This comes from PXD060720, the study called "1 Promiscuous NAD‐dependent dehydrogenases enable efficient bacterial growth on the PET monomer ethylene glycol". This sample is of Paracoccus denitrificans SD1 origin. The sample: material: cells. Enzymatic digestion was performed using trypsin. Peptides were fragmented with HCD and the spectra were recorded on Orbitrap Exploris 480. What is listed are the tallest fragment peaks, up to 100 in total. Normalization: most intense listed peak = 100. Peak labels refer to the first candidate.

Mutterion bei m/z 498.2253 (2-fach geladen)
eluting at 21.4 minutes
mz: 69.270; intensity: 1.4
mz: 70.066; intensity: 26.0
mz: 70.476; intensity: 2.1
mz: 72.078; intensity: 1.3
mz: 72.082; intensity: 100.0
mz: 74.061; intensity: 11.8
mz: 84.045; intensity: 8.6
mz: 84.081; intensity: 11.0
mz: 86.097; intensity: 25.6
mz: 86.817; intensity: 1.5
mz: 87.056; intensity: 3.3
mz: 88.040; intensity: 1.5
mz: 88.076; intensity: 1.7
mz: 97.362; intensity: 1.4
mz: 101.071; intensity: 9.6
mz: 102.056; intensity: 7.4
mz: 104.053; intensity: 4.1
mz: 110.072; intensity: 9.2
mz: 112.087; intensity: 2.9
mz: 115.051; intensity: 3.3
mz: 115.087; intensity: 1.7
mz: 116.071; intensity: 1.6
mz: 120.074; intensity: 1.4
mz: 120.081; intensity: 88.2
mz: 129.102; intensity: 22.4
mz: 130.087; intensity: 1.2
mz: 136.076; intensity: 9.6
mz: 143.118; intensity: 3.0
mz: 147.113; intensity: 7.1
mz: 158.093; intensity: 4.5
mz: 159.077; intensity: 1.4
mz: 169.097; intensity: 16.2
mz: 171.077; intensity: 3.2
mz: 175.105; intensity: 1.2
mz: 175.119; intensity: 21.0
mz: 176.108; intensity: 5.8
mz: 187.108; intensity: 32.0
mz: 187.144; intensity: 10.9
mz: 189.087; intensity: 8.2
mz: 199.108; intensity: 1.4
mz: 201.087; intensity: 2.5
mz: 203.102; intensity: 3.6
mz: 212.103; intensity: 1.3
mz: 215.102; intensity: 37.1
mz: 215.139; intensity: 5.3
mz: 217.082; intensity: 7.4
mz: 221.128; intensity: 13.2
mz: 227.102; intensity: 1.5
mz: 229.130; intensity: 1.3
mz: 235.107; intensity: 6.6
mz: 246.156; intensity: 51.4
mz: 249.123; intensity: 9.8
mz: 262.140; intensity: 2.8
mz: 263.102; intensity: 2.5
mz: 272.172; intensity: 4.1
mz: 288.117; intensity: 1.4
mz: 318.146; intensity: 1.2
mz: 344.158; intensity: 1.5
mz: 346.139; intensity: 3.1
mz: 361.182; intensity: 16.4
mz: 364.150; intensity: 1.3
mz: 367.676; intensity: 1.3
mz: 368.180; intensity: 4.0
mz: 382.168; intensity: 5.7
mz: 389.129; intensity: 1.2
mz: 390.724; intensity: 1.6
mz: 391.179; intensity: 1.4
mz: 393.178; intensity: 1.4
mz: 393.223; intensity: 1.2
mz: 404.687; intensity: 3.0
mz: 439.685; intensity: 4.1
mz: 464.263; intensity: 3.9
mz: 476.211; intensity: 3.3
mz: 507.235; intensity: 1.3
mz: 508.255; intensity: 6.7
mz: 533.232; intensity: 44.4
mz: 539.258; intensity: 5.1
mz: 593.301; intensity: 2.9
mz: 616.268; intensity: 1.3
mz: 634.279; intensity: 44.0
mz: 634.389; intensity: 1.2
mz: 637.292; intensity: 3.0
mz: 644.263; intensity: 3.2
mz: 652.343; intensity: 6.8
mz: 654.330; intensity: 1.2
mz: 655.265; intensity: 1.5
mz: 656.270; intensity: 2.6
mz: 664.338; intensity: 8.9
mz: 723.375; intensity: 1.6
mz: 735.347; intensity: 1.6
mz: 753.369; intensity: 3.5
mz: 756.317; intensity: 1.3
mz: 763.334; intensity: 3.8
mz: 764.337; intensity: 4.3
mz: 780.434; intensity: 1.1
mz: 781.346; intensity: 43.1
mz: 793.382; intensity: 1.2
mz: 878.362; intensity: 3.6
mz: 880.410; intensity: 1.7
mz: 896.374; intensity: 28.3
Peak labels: 72.082 -> imm V | 74.061 -> imm T | 88.040 -> imm D | 112.087 -> imm R-NH3 | 120.081 -> imm F | 158.093 -> y1-NH3 | 159.077 -> internal TG | 175.119 -> y1 | 187.108 -> a2 | 215.102 -> b2 | 221.128 -> internal FT-CO | 229.130 -> y2-NH3 | 235.107 -> internal DF-CO | 246.156 -> y2 | 249.123 -> internal FT | 263.102 -> internal DF | 344.158 -> b3-H2O | 346.139 -> internal DFT-H2O | 361.182 -> y3 | 364.150 -> internal DFT | 382.168 -> y7-H2O²⁺ | 389.129 -> internal TGDD | 391.179 -> y7²⁺ | 439.685 -> y8-H2O²⁺ | 476.211 -> y4 | 533.232 -> y5 | 616.268 -> y6-H2O | 634.279 -> y6 | 763.334 -> y7-H2O | 781.346 -> y7 | 878.362 -> y8-H2O | 896.374 -> y8
Candidate sequences:
#1 VDFTGDDAR [0.99]
Modified residues: none; Theoretical neutral mass: 994.4356 Da; Precursor mass error: +0.5 ppm; Explained intensity: 65%; Bonds covered: 8 of 8; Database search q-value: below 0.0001; Protein match: DNA gyrase subunit B (gyrB, A1AZ36); Species: Paracoccus denitrificans